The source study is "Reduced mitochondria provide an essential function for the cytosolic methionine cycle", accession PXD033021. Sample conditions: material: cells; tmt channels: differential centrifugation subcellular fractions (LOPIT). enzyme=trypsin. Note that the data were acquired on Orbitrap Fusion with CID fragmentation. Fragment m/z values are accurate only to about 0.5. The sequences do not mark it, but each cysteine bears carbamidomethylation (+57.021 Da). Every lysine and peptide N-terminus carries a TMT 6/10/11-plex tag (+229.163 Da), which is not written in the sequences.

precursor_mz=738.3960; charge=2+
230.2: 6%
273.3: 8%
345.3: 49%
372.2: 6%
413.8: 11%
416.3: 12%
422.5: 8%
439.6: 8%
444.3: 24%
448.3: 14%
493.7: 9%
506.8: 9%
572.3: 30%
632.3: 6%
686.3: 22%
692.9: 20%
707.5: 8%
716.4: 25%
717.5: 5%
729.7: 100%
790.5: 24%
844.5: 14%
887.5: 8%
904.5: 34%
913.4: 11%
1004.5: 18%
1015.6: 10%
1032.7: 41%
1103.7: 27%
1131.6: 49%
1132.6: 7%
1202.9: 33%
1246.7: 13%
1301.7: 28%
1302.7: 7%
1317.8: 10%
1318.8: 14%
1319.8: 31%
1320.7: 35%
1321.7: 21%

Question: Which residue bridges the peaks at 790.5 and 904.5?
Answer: The gap equals 114.0 and corresponds to asparagine (N), which has a residue mass of 114.0.

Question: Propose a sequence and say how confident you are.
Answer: {"DVQNGTCVVVR": "firm"}

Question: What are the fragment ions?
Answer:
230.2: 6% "unknown"
273.3: 8% "unknown"
345.3: 49% "b1"
372.2: 6% "unknown"
413.8: 11% "unknown"
416.3: 12% "a2"
422.5: 8% "unknown"
439.6: 8% "unknown"
444.3: 24% "b2"
448.3: 14% "unknown"
493.7: 9% "unknown"
506.8: 9% "unknown"
572.3: 30% "b3"
632.3: 6% "y5"
686.3: 22% "b4"
692.9: 20% "unknown"
707.5: 8% "unknown"
716.4: 25% "y6-NH3"
717.5: 5% "y6-NH3 isotope"
729.7: 100% "precursor-H2O++"
790.5: 24% "y7"
844.5: 14% "b6"
887.5: 8% "y8-NH3"
904.5: 34% "y8"
913.4: 11% "unknown"
1004.5: 18% "b7"
1015.6: 10% "y9-NH3"
1032.7: 41% "y9"
1103.7: 27% "b8"
1131.6: 49% "y10"
1132.6: 7% "y10 isotope"
1202.9: 33% "b9"
1246.7: 13% "unknown"
1301.7: 28% "b10"
1302.7: 7% "b10 isotope"
1317.8: 10% "unknown"
1318.8: 14% "unknown"
1319.8: 31% "unknown"
1320.7: 35% "unknown"
1321.7: 21% "unknown"

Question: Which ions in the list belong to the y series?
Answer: y5, y7, y8, y9 and y10.

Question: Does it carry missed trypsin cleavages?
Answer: None were missed.